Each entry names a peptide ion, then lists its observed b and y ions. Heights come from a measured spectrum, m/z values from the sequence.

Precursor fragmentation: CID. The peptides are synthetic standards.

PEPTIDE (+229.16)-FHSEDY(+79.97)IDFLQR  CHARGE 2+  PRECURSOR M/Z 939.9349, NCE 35
- 1704.751[9] "b11"
- 1576.692[6] "b10"
- 1502.631[19] "y11"
- 1463.608[5] "b9"
- 1365.572[20] "y10"
- 1316.540[79] "b8"
- 1278.540[2] "y9"
- 1201.513[9] "b7"
- 1149.498[13] "y8"
- 1088.429[8] "b6"
- 1034.471[48] "y7"
- 852.879[8] "b11 2+"
- 845.399[61] "b5"
- 791.441[9] "y6"
- 788.850[5] "b10 2+"
- 751.819[6] "y11 2+"
- 732.308[8] "b9 2+"
- 730.372[13] "b4"
- 683.290[3] "y10 2+"
- 678.357[14] "y5"
- 658.773[19] "b8 2+"
- 601.330[10] "b3"
- 575.252[5] "y8 2+"
- 563.330[100] "y4"
- 544.718[2] "b6 2+"
- 514.298[16] "b2"
- 416.262[4] "y3"
- 377.239[17] "b1"
- 303.178[3] "y2"

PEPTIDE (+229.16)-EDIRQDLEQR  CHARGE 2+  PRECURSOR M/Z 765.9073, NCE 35
- 743.425[10] "b4"
- 678.852[17] "b9 2+"
- 660.331[7] "y5"
- 614.822[5] "b8 2+"
- 587.324[26] "b3"
- 550.301[1] "b7 2+"
- 545.304[100] "y4"
- 529.291[80] "y8 2+"
- 493.759[7] "b6 2+"
- 474.240[79] "b2"
- 432.220[2] "y3"
- 359.213[10] "b1"
- 303.178[50] "y2"

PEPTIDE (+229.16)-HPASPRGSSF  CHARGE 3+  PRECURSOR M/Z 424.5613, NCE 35
- 905.448[1] "y9"
- 808.395[5] "y8"
- 737.358[41] "y7"
- 719.404[2] "b5"
- 650.326[20] "y6"
- 622.351[2] "b4"
- 553.799[31] "b9 2+"
- 535.319[3] "b3"
- 510.283[5] "b8 2+"
- 466.767[1] "b7 2+"
- 453.227[100] "y9 2+"
- 438.256[2] "b6 2+"
- 404.701[3] "y8 2+"
- 397.172[3] "y4"
- 369.182[10] "y7 2+"
- 367.229[100] "b1"
- 360.206[8] "b5 2+"
- 340.150[3] "y3"
- 325.666[5] "y6 2+"
- 311.679[12] "b4 2+"
- 268.163[26] "b3 2+"
- 253.118[4] "y2"
- 232.645[8] "b2 2+"
- 184.118[3] "b1 2+"
- 166.086[10] "y1"